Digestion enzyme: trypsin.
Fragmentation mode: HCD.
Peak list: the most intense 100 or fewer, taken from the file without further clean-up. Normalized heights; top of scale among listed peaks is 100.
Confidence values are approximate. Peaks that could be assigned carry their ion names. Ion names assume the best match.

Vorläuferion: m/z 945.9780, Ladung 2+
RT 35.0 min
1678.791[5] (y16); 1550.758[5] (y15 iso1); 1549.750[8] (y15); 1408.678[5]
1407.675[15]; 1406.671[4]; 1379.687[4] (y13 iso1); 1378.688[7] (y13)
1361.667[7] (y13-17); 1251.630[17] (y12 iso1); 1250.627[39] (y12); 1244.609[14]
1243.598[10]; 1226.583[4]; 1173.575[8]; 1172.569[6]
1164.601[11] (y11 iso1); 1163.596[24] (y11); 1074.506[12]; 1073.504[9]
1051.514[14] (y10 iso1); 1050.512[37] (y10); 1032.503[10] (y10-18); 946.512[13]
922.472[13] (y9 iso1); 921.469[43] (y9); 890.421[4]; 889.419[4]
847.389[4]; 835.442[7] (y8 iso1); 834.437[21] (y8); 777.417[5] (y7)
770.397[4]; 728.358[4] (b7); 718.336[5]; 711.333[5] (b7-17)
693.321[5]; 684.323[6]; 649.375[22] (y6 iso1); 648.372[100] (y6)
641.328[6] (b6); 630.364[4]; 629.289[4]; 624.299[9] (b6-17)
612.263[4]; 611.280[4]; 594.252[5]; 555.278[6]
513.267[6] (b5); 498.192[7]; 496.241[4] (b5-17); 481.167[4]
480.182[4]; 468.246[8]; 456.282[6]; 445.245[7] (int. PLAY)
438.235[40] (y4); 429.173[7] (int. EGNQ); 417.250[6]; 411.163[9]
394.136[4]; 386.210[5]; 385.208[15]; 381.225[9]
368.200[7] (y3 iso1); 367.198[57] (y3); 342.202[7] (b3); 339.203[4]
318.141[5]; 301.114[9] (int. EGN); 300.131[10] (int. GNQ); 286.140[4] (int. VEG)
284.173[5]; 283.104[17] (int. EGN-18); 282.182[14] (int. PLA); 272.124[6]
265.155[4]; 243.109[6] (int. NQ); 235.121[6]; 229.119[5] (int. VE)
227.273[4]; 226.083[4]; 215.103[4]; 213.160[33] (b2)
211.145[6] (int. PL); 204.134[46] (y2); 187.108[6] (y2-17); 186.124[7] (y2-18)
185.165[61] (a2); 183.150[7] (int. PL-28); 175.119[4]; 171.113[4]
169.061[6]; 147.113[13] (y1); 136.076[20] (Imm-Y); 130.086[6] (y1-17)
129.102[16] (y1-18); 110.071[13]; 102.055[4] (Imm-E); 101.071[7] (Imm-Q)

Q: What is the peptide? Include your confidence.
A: LVEGNQSLESGEPLAYGK [99%]

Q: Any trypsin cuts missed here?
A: None.

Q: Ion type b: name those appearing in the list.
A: b2, b3, b5, b6 and b7.

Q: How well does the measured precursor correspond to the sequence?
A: Using the theoretical m/z of 945.9758, one obtains an error of +2.3 ppm.